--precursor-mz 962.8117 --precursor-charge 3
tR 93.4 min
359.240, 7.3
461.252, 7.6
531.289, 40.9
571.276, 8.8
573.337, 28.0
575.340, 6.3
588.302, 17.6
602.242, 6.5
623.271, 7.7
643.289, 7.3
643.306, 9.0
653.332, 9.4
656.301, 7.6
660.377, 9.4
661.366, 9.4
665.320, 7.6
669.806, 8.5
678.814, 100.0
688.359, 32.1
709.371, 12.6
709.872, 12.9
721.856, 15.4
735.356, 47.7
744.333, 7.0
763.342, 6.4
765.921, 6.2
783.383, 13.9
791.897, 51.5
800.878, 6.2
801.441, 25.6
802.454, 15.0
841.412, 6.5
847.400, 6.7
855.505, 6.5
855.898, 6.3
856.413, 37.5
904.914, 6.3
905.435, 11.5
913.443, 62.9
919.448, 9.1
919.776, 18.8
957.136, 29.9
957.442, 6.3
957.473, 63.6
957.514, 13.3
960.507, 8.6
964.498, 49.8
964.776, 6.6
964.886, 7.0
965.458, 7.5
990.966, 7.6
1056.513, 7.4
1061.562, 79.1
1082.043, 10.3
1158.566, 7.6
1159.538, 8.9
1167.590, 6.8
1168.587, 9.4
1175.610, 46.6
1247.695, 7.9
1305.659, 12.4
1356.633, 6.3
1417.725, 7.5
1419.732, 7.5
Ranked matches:
* LGNSDDYAHLAQAILENPYLN[+0.9840]GEVIR	fairly confident, 90%
Formula: C127H196N34O43
Error: -2.2 ppm
Explained intensity: 73%
Backbone bonds with an ion: 12 of 25
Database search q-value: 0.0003
Order not fixed by the main ion series: L1-D6, Y7-H9, L10-Q12, G22-R26
Fragment ions: 678.814 -> b13++ | 1061.562 -> y9+ | 957.473 -> prec-NH3+++ iso1 | 913.443 -> b17++ | 791.897 -> b15++ | 964.498 -> y8+ | 735.356 -> b14++ | 1175.610 -> y10+ | 531.289 -> y9++ | 856.413 -> b16++ | 688.359 -> y6+ | 957.136 -> prec-NH3+++ | 573.337 -> y5+ | 801.441 -> y7+ | 588.302 -> y10++ | 783.383 -> b15-NH3++ | 957.514 -> y17++ | 709.872 -> y12++ iso1 | 709.371 -> y12++ | 669.806 -> b13-H2O++ | 1158.566 -> y10-NH3+ | 1417.725 -> y12+ | 643.289 -> b12++ | 847.400 -> b16-H2O++ | 602.242 -> b6+ | 904.914 -> b17-NH3++ | 1356.633 -> b13+ | 765.921 -> y13++

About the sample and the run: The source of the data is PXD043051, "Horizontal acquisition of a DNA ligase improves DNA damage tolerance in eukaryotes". In terms of species, the sample is from Adineta vaga. Sample details: material: whole animal soluble protein extract. The peptides come from proteins digested with trypsin. Measured on timsTOF Pro.